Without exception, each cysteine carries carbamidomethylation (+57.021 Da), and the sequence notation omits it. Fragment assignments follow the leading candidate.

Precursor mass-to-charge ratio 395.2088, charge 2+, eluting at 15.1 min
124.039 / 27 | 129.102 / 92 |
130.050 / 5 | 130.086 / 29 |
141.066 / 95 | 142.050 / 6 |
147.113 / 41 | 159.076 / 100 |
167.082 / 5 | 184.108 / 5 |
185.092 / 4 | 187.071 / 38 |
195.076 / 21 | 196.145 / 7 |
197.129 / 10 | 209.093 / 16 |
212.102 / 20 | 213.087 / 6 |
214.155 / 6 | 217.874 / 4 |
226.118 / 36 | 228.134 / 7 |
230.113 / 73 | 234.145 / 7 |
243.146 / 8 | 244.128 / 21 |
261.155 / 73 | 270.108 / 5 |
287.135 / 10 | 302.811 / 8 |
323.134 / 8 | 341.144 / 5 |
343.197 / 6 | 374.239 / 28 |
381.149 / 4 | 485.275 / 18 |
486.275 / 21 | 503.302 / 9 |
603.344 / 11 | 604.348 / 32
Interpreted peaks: 147.11 is y1+, 261.16 is y2+, 374.24 is y3+, 603.34 is y5+, 187.07 is b2+, 129.10 is y1-H2O+, 130.09 is y1-NH3+, 243.15 is y2-H2O+, 244.13 is y2-NH3+, 485.28 is y4-NH3+, 270.11 is b3-H2O+, 159.08 is a2+, 343.20 is internal-TQI
Leading candidate: GETQINK
Posterior probability: 0.98
Modified residues: none
Chemical formula: C32H56N10O13
Monoisotopic mass: 788.4028 Da
Explained intensity: 51%
Bond coverage: 4 of 6
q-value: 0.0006
Precursor neutral mass: 788.403 Da

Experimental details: The study covers Candida albicans and Proteus mirabilis HI4320. Protease: trypsin. The mass spectrometer used for acquisition was Q Exactive HF.